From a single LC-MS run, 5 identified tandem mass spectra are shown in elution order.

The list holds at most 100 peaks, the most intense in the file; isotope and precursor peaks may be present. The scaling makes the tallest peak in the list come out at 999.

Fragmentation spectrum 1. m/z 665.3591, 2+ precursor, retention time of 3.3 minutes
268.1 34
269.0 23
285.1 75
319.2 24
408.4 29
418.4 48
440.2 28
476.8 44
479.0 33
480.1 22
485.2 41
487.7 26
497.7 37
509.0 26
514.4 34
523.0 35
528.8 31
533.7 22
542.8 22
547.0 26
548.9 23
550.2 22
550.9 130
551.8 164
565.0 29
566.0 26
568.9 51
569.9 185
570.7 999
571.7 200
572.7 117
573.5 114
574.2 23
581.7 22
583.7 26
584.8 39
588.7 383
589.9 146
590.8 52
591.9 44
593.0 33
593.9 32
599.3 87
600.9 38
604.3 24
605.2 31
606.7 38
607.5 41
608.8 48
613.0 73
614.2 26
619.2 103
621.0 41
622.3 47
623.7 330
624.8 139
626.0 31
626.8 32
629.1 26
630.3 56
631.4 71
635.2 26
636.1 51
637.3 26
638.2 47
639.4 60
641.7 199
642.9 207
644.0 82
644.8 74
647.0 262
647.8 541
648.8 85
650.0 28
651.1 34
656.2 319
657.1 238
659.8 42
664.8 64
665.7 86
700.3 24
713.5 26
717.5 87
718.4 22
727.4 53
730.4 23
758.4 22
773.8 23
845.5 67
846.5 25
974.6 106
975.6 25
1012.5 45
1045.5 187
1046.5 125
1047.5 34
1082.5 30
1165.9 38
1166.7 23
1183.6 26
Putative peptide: NAVAEKNNAVATK
Confidence: 0.99
Could also be: nothing close
Modified residues: none; Explained intensity: 15%; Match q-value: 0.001; Protein's organism: Mus musculus; Order taken from the database: N1-V3, N8-A9
Peak annotations:
m/z 319.2: y3
m/z 418.4: y4
m/z 717.5: y7
m/z 845.5: y8
m/z 974.6: y9
m/z 1045.5: y10
m/z 485.2: b5
m/z 727.4: b7
m/z 1082.5: b11
m/z 1183.6: b12
m/z 268.1: b3-17
m/z 1166.7: b12-17
m/z 656.2: p-18^2
m/z 718.4: y7+i
m/z 846.5: y8+i
m/z 975.6: y9+i
m/z 1046.5: y10+i

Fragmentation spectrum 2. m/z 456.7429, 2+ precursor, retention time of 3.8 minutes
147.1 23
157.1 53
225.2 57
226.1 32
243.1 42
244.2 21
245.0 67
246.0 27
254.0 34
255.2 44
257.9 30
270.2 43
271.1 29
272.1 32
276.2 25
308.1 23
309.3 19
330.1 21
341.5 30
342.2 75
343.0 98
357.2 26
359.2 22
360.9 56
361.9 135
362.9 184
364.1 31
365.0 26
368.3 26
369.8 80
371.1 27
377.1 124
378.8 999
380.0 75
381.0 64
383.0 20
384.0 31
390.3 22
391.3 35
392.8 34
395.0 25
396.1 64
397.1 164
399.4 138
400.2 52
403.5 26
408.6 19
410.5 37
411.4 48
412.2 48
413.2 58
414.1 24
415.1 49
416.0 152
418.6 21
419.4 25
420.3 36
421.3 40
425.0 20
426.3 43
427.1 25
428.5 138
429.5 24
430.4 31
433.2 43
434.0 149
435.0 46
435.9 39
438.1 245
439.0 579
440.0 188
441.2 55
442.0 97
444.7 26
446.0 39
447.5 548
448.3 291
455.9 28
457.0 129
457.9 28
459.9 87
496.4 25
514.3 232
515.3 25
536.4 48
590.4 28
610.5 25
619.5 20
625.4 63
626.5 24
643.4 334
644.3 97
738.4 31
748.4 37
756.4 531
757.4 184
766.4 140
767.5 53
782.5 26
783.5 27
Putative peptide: GVLEHTEK
Confidence: 0.99
Could also be: nothing close
Modified residues: none; Explained intensity: 43%; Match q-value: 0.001; Protein's organism: Mus musculus; Order taken from the database: none
Peak annotations:
m/z 147.1: y1
m/z 276.2: y2
m/z 377.1: y3
m/z 514.3: y4
m/z 643.4: y5
m/z 756.4: y6
m/z 378.8: y6^2
m/z 428.5: y7^2
m/z 157.1: b2
m/z 270.2: b3
m/z 536.4: b5
m/z 766.4: b7
m/z 359.2: y3-18
m/z 369.8: y6-18^2
m/z 748.4: b7-18
m/z 447.5: p-18^2
m/z 515.3: y4+i
m/z 644.3: y5+i
m/z 757.4: y6+i
m/z 767.5: b7+i

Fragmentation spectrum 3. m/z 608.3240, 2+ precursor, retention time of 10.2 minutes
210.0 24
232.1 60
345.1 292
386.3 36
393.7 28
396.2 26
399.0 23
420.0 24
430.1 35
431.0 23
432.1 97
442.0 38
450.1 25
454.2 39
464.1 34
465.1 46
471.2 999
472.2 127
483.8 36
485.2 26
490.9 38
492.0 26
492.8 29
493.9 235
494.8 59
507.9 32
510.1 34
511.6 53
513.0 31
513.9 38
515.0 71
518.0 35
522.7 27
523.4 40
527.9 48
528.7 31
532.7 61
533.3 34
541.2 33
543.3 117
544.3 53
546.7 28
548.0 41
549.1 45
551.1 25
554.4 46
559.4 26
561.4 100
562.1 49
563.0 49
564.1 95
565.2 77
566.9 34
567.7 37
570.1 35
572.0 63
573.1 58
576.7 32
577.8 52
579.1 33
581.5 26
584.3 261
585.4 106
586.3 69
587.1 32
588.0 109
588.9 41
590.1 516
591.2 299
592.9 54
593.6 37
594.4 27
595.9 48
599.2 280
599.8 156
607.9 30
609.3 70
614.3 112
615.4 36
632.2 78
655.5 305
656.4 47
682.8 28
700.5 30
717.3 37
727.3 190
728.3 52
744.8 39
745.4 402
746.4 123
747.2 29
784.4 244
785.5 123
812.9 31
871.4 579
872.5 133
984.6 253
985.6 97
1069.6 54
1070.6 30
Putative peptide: C(cam)ALSEALPQVK
Confidence: 0.99
Could also be: nothing close
Modified residues: carbamidomethylation on C1; Explained intensity: 56%; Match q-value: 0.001; Protein's organism: Mus musculus; Order taken from the database: C1-A2, P8-K11
Peak annotations:
m/z 471.2: y4
m/z 584.3: y5
m/z 655.5: y6
m/z 784.4: y7
m/z 871.4: y8
m/z 984.6: y9
m/z 232.1: b2
m/z 345.1: b3
m/z 432.1: b4
m/z 632.2: b6
m/z 745.4: b7
m/z 454.2: y4-17
m/z 543.3: b5-18
m/z 614.3: b6-18
m/z 727.3: b7-18
m/z 599.2: p-18^2
m/z 472.2: y4+i
m/z 544.3: b5-18+i
m/z 585.4: y5+i
m/z 615.4: b6-18+i
m/z 656.4: y6+i
m/z 728.3: b7-18+i
m/z 746.4: b7+i
m/z 785.5: y7+i
m/z 872.5: y8+i
m/z 985.6: y9+i

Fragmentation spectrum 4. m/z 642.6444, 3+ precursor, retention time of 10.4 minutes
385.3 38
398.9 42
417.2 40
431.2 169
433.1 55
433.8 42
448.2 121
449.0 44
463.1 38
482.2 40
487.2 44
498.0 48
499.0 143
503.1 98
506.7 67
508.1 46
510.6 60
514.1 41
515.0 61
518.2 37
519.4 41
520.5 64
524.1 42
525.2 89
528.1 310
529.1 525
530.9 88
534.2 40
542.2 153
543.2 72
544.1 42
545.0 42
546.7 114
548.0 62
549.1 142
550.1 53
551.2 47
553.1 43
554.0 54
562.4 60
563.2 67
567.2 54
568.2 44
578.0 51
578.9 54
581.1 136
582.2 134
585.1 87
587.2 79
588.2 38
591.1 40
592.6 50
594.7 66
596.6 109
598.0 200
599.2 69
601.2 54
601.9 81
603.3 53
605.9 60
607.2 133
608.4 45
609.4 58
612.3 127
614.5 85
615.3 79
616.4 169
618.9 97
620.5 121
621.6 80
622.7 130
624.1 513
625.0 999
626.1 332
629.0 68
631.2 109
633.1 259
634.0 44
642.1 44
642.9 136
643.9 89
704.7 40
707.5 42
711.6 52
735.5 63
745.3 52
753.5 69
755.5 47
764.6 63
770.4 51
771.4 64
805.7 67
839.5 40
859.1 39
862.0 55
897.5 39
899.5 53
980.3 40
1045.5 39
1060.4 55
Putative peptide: (ac)-MEHQNTNYLLHEGLGK
Confidence: 0.90
Could also be: nothing close
Modified residues: acetylation on the N-terminus; Explained intensity: 7%; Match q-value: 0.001; Order taken from the database: H3-N5, T6-Y8, L10-H11, E12-K16
Peak annotations:
m/z 503.1: y5
m/z 753.5: y7
m/z 622.7: y11^2
m/z 542.2: y14^3
m/z 585.1: y15^3
m/z 1060.4: b8
m/z 530.9: b8^2

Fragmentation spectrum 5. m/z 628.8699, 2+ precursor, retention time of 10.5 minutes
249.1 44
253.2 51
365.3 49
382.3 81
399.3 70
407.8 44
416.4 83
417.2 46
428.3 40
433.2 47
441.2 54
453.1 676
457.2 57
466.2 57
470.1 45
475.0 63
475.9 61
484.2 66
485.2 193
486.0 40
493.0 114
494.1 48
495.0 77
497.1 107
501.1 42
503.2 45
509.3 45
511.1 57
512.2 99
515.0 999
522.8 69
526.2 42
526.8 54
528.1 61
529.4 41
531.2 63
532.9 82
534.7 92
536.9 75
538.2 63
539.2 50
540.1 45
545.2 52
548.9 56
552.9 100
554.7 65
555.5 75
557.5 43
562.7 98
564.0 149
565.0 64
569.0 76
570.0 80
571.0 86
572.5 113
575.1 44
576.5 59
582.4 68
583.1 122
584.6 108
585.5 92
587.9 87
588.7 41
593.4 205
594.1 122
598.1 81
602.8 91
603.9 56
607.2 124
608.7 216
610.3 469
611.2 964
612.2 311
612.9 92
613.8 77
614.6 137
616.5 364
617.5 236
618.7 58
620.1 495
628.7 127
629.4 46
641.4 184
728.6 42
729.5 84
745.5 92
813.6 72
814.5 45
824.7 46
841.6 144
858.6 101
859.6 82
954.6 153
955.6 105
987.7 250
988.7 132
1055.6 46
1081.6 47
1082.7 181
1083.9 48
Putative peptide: LRELESILQR
Confidence: 0.99
Could also be: nothing close
Modified residues: none; Explained intensity: 22%; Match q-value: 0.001; Protein's organism: Mus musculus; Order taken from the database: none
Peak annotations:
m/z 416.4: y3
m/z 529.4: y4
m/z 616.5: y5
m/z 745.5: y6
m/z 858.6: y7
m/z 987.7: y8
m/z 572.5: y9^2
m/z 641.4: b5
m/z 841.6: b7
m/z 954.6: b8
m/z 1082.7: b9
m/z 253.2: b2-17
m/z 382.3: b3-17
m/z 813.6: a7
m/z 620.1: p-18^2
m/z 955.6: b8+i
m/z 988.7: y8+i
m/z 1083.9: b9+i

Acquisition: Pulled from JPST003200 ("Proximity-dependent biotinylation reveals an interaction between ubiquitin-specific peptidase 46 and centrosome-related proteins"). Sampled organism(s): Mus musculus. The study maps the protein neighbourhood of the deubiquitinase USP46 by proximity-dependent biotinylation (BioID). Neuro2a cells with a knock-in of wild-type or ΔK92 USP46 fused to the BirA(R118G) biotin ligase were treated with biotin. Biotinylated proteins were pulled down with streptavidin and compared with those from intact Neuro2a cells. Recorded for this sample: strain: Neuro2a; material: cells; treatment: biotin; extract: streptavidin pull-down, SDS-PAGE gel slice, in-gel trypsin digest; method: nanoLC C18, LTQ-Orbitrap Velos Pro, data-dependent CID. Digestion enzyme: trypsin. Low-resolution MS/MS; allow 0.5 m/z on fragment masses.